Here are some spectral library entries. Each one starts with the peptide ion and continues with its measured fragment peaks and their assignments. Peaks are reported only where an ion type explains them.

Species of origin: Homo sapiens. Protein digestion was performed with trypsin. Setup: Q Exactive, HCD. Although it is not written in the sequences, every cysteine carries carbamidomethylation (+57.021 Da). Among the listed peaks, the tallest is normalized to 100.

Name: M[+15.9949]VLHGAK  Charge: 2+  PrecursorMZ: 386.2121
110.072 100 immonium H
129.103 74 y1-H2O
130.087 42 y1-NH3
147.113 44 y1
183.113 7 b2-CH4SO
218.150 5 y2
219.117 48 a2
247.112 11 b2
266.125 7 int. HGA
275.172 32 y3
308.172 5 int. LHG
354.214 30 prec-CH4SO++
360.196 6 b3
379.209 6 int. LHGA
394.220 5 y4-H2O
412.232 25 y4
490.279 9 b5-CH4SO
525.316 34 y5
624.385 6 y6
Confidence: confident, 99%

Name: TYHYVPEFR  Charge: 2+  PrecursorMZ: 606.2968
102.056 15 immonium E
110.072 100 immonium H
120.081 22 immonium F
136.076 49 immonium Y
175.119 26 y1
227.103 6 int. PE
237.124 23 a2
273.135 14 int. YH-CO
301.130 23 int. YH
322.188 36 y2
384.167 9 b3-H2O
400.199 8 int. HYV
402.178 28 b3
474.242 29 y7++
531.258 7 y4-NH3
548.285 29 y4
647.352 23 y5
810.417 41 y6
947.477 13 y7
Confidence: confident, 99%

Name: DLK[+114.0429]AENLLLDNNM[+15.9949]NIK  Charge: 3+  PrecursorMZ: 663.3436
129.103 16 y1-H2O
130.087 19 y1-NH3
147.113 33 y1
199.181 25 int. LL-CO
200.140 15 int. NL-CO
201.087 10 int. AE
201.124 100 a2
227.176 10 int. LL
228.135 10 int. NL
229.119 37 b2
260.197 9 y2
314.181 10 int. K[+114.0429]A
315.131 14 int. AEN
341.220 7 int. NLL
342.203 8 int. LLD
374.240 19 y3
376.129 6 int. NNM[+15.9949]
428.214 7 int. AENL
443.226 8 int. K[+114.0429]AE
457.279 10 y4-CH4SO
471.258 26 b3
521.275 8 y4
542.297 10 b4
557.269 13 int. K[+114.0429]AEN
635.318 12 y5
653.325 15 b5-H2O
685.364 14 y6-CH4SO
749.361 25 y6
768.353 12 b6-NH3
785.379 20 b6
800.392 35 y7-CH4SO
864.388 41 y7
880.455 7 y14++
881.440 15 b7-NH3
898.465 37 b7
913.478 32 y8-CH4SO
960.455 6 y8-NH3
977.474 47 y8
1011.547 9 b8
1026.558 9 y9-CH4SO
1090.560 7 y9
Confidence: confident, 99%

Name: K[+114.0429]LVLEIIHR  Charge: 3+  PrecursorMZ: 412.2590
102.056 29 immonium E
110.072 100 immonium H
156.593 14 y2++
175.119 63 y1
213.135 19 y3++
269.677 11 y4++
295.151 11 y2-NH3
312.179 79 y2
325.193 11 y5-H2O++
328.235 9 a2
356.232 12 b2
390.741 10 y6++
425.263 75 y3
455.299 26 b3
538.348 43 y4
667.391 37 y5
697.428 9 b5
780.475 23 y6
879.545 11 y7
Confidence: confident, 99%

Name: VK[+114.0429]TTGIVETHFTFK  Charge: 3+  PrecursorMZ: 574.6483
102.056 34 immonium E
110.072 91 immonium H
120.081 99 immonium F
129.103 100 y1-H2O
130.087 61 y1-NH3
147.113 71 y1
242.114 24 int. TTG-H2O
260.125 17 int. TTG
294.182 20 y2
342.214 15 b2
386.182 13 int. THF
390.707 15 y6++
395.231 17 y3
446.221 13 y7-H2O++
504.763 13 y8++
542.297 33 y4
601.334 18 b5
679.353 20 y5
714.417 26 b6
780.407 22 y6
909.448 30 y7
1008.516 25 y8
Confidence: confident, 99%